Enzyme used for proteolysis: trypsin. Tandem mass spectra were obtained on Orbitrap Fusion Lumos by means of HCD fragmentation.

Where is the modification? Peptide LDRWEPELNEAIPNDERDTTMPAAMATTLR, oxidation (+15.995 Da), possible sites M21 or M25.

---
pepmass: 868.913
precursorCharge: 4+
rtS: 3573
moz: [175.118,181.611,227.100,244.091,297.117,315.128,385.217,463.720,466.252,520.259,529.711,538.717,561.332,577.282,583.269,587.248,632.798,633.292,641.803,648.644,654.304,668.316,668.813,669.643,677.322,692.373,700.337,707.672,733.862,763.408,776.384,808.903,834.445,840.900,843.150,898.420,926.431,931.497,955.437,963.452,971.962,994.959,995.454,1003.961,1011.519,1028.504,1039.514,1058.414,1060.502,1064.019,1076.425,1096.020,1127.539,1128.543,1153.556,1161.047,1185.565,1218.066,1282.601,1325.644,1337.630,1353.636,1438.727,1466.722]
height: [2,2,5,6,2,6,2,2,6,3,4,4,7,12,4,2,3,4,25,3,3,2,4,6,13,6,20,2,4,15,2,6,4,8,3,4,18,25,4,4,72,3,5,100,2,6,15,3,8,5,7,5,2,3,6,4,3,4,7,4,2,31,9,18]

The site that agrees with y6 at 692.373, y7 at 763.408 and y9 at 931.497 is M21 and not M25. So it is M21: LDRWEPELNEAIPNDERDTTM(ox)PAAMATTLR.

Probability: 99%
Fragment ions: 175.12 y1, 227.10 int(EP), 244.09 int(NE), 297.12 int(NEA-H2O), 315.13 int(NEA), 385.22 b3, 463.72 b7 2+, 466.25 y9 2+, 520.26 b8 2+, 561.33 y5, 577.28 b9 2+, 583.27 int(PELNE), 632.80 b10-H2O 2+, 633.29 b10-NH3 2+, 641.80 b10 2+, 654.30 int(PELNEA), 668.32 b11-H2O 2+, 668.81 b11-NH3 2+, 669.64 y18 3+, 677.32 b11 2+, 692.37 y6, 700.34 b5, 733.86 b12 2+, 763.41 y7, 776.38 y14 2+, 808.90 y15-CH4SO 2+, 834.45 y8, 840.90 y15 2+, 898.42 y16 2+, 926.43 b7, 931.50 y9, 955.44 y17 2+, 971.96 y18-CH4SO 2+, 994.96 y18-H2O 2+, 995.45 y18-NH3 2+, 1003.96 y18 2+, 1011.52 a8, 1028.50 y19-CH4SO 2+, 1039.51 b8, 1060.50 y19 2+, 1064.02 y20-CH4SO 2+, 1096.02 y20 2+, 1153.56 b9, 1282.60 b10, 1325.64 a11, 1353.64 b11, 1438.73 a12, 1466.72 b12